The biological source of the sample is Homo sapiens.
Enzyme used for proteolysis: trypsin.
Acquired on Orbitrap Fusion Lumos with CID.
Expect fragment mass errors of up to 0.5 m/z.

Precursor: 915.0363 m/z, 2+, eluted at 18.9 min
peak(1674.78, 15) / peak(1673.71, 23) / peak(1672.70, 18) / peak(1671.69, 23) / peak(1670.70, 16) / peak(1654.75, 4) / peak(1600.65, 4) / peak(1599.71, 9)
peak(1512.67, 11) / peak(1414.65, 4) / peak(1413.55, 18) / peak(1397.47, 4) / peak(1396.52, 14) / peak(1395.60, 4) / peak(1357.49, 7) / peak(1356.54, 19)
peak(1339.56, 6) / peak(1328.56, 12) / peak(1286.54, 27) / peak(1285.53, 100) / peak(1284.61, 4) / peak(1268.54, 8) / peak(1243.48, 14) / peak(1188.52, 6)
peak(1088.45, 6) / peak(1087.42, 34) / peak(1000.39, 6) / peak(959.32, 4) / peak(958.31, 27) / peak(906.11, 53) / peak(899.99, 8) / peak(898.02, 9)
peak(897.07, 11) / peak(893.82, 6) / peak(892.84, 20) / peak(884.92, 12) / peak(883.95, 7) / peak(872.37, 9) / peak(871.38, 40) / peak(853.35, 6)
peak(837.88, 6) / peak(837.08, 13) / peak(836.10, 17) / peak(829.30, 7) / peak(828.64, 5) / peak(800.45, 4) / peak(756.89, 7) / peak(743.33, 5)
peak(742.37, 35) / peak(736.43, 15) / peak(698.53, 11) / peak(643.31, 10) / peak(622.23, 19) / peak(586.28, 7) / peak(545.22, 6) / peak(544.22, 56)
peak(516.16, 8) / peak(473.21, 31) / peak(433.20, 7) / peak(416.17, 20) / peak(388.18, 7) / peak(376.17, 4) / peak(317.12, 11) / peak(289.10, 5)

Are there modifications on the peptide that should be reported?
Yes, record a TMT 6/10/11-plex tag on the N-terminus and a TMT 6/10/11-plex tag on K12.

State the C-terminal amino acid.
K, lysine.

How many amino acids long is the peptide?
Peptide length = 12 residues.

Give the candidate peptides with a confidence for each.
* [TMT6plex]-SVQPTSEERIPK[TMT6plex] 99%

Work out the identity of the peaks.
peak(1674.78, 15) ? / peak(1673.71, 23) ? / peak(1672.70, 18) ? / peak(1671.69, 23) ? / peak(1670.70, 16) ? / peak(1654.75, 4) ? / peak(1600.65, 4) ? / peak(1599.71, 9) ?
peak(1512.67, 11) y11 / peak(1414.65, 4) y10 M+1 / peak(1413.55, 18) y10 / peak(1397.47, 4) y10-NH3 M+1 / peak(1396.52, 14) y10-NH3 / peak(1395.60, 4) y10-H2O / peak(1357.49, 7) b10 M+1 / peak(1356.54, 19) b10
peak(1339.56, 6) b10-NH3 / peak(1328.56, 12) a10 / peak(1286.54, 27) y9 M+1 / peak(1285.53, 100) y9 / peak(1284.61, 4) ? / peak(1268.54, 8) y9-NH3 / peak(1243.48, 14) b9 / peak(1188.52, 6) y8
peak(1088.45, 6) ? / peak(1087.42, 34) y7 or b8 / peak(1000.39, 6) y6 / peak(959.32, 4) b7 M+1 / peak(958.31, 27) b7 / peak(906.11, 53) precursor-H2O 2+ / peak(899.99, 8) ? / peak(898.02, 9) ?
peak(897.07, 11) ? / peak(893.82, 6) ? / peak(892.84, 20) ? / peak(884.92, 12) ? / peak(883.95, 7) ? / peak(872.37, 9) y5 M+1 / peak(871.38, 40) y5 / peak(853.35, 6) y5-H2O
peak(837.88, 6) ? / peak(837.08, 13) ? / peak(836.10, 17) ? / peak(829.30, 7) b6 / peak(828.64, 5) ? / peak(800.45, 4) ? / peak(756.89, 7) y11 2+ / peak(743.33, 5) y4 M+1
peak(742.37, 35) y4 / peak(736.43, 15) ? / peak(698.53, 11) ? / peak(643.31, 10) y9 2+ / peak(622.23, 19) b9 2+ / peak(586.28, 7) y3 / peak(545.22, 6) b3 M+1 / peak(544.22, 56) b3
peak(516.16, 8) a3 / peak(473.21, 31) y2 / peak(433.20, 7) ? / peak(416.17, 20) b2 / peak(388.18, 7) a2 / peak(376.17, 4) y1 / peak(317.12, 11) b1 / peak(289.10, 5) a1

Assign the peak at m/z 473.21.
mz=473.21; ion=y2; description=the last 2 residues (PK), charge 1+